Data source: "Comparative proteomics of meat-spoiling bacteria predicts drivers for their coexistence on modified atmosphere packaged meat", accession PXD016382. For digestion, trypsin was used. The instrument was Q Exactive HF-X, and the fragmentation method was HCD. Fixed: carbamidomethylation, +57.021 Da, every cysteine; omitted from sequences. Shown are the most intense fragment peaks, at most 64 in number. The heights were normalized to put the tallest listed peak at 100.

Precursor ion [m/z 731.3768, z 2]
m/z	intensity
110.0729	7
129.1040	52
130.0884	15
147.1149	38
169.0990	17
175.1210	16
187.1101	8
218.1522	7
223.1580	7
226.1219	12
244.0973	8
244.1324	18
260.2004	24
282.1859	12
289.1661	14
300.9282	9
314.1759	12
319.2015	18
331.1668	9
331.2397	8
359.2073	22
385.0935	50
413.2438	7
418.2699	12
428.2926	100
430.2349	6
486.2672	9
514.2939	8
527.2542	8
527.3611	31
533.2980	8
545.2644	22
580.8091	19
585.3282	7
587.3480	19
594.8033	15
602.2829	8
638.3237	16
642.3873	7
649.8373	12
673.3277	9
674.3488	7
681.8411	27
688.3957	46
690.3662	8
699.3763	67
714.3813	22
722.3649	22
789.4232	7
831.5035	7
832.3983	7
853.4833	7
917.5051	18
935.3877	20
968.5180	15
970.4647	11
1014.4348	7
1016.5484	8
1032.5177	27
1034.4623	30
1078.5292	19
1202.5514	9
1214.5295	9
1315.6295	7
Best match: VSDKDGAM(+15.99)DVPAIK, firm
Chemical formula: C61H104N16O23S; Calculated monoisotopic mass: 1460.7181 Da; Bond coverage: 13 of 13; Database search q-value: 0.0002; Protein match: Phosphoglucosamine mutase (glmM, A0AAW9JVI3); Position in protein: 381-394; Species: Carnobacterium maltaromaticum; Observed mass: 1460.739 Da
Peak annotations:
110.0729	7	n/a
129.1040	52	y1-H2O
130.0884	15	y1-NH3
147.1149	38	y1
169.0990	17	b2-H2O
175.1210	16	n/a
187.1101	8	b2
218.1522	7	n/a
223.1580	7	n/a
226.1219	12	n/a
244.0973	8	internal DGA
244.1324	18	internal DK
260.2004	24	y2
282.1859	12	internal PAI
289.1661	14	n/a
300.9282	9	n/a
314.1759	12	n/a
319.2015	18	n/a
331.1668	9	internal SDK
331.2397	8	y3
359.2073	22	n/a
385.0935	50	n/a
413.2438	7	n/a
418.2699	12	n/a
428.2926	100	y4
430.2349	6	b4
486.2672	9	n/a
514.2939	8	n/a
527.2542	8	b5-H2O
527.3611	31	y5
533.2980	8	n/a
545.2644	22	b5
580.8091	19	y11(2+)
585.3282	7	n/a
587.3480	19	n/a
594.8033	15	n/a
602.2829	8	b6
638.3237	16	y12(2+)
642.3873	7	y6
649.8373	12	y13-CH4SO(2+)
673.3277	9	b7
674.3488	7	n/a
681.8411	27	y13(2+)
688.3957	46	n/a
690.3662	8	n/a
699.3763	67	precursor-CH4SO(2+)
714.3813	22	n/a
722.3649	22	precursor-H2O(2+)
789.4232	7	y7
831.5035	7	n/a
832.3983	7	n/a
853.4833	7	y9-CH4SO
917.5051	18	n/a
935.3877	20	b9
968.5180	15	y10-CH4SO
970.4647	11	b10-CH4SO
1014.4348	7	n/a
1016.5484	8	n/a
1032.5177	27	y10
1034.4623	30	b10
1078.5292	19	n/a
1202.5514	9	b12
1214.5295	9	n/a
1315.6295	7	b13